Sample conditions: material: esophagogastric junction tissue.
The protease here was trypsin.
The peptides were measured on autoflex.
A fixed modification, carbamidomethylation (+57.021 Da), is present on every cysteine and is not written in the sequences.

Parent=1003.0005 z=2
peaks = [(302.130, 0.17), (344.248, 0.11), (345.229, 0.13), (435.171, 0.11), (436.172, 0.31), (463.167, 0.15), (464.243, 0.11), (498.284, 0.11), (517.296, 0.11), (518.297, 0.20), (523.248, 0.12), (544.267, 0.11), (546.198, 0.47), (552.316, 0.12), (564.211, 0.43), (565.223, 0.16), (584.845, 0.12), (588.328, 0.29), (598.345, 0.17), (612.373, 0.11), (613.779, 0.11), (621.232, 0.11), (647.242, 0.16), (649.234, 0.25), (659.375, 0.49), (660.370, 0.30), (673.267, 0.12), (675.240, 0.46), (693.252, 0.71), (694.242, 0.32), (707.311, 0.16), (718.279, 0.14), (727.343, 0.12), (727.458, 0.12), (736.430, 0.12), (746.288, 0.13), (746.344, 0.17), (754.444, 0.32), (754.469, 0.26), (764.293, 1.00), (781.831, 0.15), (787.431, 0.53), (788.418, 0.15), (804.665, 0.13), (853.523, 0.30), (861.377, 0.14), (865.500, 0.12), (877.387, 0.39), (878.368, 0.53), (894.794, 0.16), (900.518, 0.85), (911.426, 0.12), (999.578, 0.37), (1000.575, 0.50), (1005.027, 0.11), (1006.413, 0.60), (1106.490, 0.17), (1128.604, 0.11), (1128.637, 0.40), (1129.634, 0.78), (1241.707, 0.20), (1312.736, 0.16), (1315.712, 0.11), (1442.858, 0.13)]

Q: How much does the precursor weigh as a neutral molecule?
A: 2003.986 Da, where the mass equals 2 times (m/z − 1.00728).

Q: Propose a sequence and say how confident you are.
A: [Gln->pyro-Glu]-QMGYTEAIEVIQAASSPVK
How sure: secure

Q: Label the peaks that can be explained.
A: 764.29 = b7, 900.52 = y9, 693.25 = b6, 1006.41 = b9, 787.43 = y8, 659.38 = y7, 546.20 = b5-H2O, 675.24 = b6-H2O, 564.21 = b5, 1128.64 = y11, 877.39 = b8, 999.58 = y10, 588.33 = y6, 1241.71 = y12, 1312.74 = y13, 463.17 = b4, 746.29 = b7-H2O, 435.17 = a4, 517.30 = y5

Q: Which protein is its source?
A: Nuclear factor NF-kappa-B p105 subunit (NFKB1, P19838), residues 878 to 896.

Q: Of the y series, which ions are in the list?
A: y5, y6, y7, y8, y9, y10, y11, y12 and y13.